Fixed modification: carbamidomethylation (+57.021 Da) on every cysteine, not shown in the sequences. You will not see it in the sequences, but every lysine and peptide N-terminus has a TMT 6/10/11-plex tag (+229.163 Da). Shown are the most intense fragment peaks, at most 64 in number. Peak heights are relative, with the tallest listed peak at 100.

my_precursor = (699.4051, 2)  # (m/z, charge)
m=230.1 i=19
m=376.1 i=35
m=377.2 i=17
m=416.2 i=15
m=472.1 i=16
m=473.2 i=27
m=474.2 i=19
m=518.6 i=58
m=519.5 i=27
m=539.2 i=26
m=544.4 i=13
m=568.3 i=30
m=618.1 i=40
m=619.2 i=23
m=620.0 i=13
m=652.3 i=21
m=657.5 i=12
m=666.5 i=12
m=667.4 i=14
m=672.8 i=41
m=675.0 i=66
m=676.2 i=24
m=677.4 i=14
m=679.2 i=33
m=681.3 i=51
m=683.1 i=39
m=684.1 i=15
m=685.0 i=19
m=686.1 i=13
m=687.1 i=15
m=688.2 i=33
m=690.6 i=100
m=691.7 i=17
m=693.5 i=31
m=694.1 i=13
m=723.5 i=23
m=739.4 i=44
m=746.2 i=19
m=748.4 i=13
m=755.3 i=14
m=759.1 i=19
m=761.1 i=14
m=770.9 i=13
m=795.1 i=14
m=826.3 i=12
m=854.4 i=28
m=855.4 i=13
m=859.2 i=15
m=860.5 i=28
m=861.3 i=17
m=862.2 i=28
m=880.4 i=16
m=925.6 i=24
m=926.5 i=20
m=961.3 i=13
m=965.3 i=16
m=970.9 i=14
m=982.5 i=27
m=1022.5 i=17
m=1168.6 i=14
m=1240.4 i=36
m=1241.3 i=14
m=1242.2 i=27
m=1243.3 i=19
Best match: WQMALYK
Match confidence: 99%
Modifications: only the fixed ones
Molecular formula: C61[13C]8H106N12[15N]2O14S
Calculated mass: 1396.7943 Da
Error: +1.0 ppm
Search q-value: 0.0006
Observed mass: 1396.796 Da
Interpreted peaks:
376.1 → y1
416.2 → b1
539.2 → y2
544.4 → b2
652.3 → y3
690.6 → p-18^2
723.5 → y4
746.2 → b4
854.4 → y5
855.4 → y5+i
859.2 → b5
982.5 → y6
1022.5 → b6

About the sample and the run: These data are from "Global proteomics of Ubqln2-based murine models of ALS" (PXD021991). Organisms in this study: Homo sapiens and Mus musculus. Digestion protease: trypsin. Fragmentation: CID. MS2 resolution: low (0.5 m/z tolerance).